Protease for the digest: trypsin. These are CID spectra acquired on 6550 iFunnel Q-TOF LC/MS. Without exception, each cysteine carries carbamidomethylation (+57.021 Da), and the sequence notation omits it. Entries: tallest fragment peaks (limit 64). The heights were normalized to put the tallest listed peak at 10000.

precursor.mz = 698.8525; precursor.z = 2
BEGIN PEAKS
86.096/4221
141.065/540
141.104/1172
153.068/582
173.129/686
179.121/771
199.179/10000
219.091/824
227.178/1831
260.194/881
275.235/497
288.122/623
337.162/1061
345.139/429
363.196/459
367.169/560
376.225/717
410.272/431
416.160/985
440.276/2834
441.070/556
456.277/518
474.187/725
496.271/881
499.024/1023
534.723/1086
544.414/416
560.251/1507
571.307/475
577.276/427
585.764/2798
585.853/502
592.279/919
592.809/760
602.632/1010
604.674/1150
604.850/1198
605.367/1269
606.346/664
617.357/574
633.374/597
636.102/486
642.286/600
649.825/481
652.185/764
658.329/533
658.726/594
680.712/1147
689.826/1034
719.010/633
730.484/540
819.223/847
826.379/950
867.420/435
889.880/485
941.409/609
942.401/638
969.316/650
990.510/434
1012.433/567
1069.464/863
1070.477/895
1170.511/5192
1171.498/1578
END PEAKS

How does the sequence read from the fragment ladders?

Precursor m/z = 698.8525, charge = 2+, neutral mass = 1395.690 Da.

Start at 19.018 (water plus a proton) and follow the y series from the C-terminus:
y2 260.194: +241.176 = a gap that may be K + L/I (this step gives no order)
y ion 592.279: +332.085 = a gap that this step does not resolve
y ion 826.379: +234.100 = a gap that may be A + Y, or F + S, or H + P (this step gives no order)
y ion 941.409: +115.030 = D
y ion 1012.433: +71.024 = A
y ion 1069.464: +57.031 = G
y ion 1170.511: +101.047 = T
Last y -> MH+ (whole peptide): 226.19 = a mass that would fit L/I + L/I

b series (read from the N-terminus; start 1.007, a proton):
b2 227.178: +226.171 = a mass that would fit L/I + L/I
b ion 456.277: +229.099 = a gap that may be Q + T (this step gives no order)
b ion 571.307: +115.030 = D
b ion 658.329: +87.022 = S

b 658.329 plus y 592.279 differs from the neutral mass plus two protons by 147.10 = F

Together the steps give <226.171>TGADSF<332.085><241.176>, with each open stretch written as its mass.

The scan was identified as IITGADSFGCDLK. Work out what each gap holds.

226.171 Da is II, whose residues add up to 226.168.
332.085 Da is GC(cam)D, whose residues add up to 332.079.
241.176 Da is LK, whose residues add up to 241.179.
Calculated mass 1395.670 Da; observed 1395.690 Da.

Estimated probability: 90%
Peak annotations:
86.096 → imm L/I
199.179 → a2
227.178 → b2
260.194 → y2
345.139 → internal TGAD
456.277 → b5
571.307 → b6
585.764 → y11(2+)
592.279 → y5
658.329 → b7
689.826 → prec-H2O(2+)
826.379 → y7
941.409 → y8
1012.433 → y9
1069.464 → y10
1170.511 → y11